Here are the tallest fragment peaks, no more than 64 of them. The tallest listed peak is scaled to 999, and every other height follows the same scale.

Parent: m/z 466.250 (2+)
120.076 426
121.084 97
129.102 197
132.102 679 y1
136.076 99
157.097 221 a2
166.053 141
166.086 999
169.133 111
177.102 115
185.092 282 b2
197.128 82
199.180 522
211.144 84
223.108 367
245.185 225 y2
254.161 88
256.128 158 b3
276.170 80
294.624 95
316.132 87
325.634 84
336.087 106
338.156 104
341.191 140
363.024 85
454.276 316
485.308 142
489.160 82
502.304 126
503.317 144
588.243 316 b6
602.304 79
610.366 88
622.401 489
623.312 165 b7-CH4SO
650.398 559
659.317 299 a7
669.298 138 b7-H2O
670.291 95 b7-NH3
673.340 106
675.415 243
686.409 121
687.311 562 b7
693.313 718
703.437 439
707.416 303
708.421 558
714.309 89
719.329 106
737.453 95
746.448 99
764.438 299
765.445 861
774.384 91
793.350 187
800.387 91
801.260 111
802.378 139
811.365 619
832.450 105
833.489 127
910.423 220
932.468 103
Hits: {"SPAM[Oxidation]QGVIL": 0.99}
Elemental formula: C40H70N10O13S
Calculated mass: 930.4845 Da
From protein: Ubiquitin carboxyl-terminal hydrolase 28 (USP28, Q96RU2)
Protein positions: 772-780
Species: Homo sapiens
Observed mass: 930.485 Da
Residues the ladder does not order: S1-P2, M4-G6

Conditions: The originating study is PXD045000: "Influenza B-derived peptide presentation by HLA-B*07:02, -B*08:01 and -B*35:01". In terms of species, the sample is from Homo sapiens. Experimental condition: strain: C1R.B*07:02; material: B-lymphoblastoid cells; genotype: transfected with HLA-B*07:02; treatment: uninfected; extract: HLA class I peptides immunopurified with W6/32 antibody; fraction: pool 1. The peptides were not produced by a protease digestion step. The spectra were recorded on Q Exactive.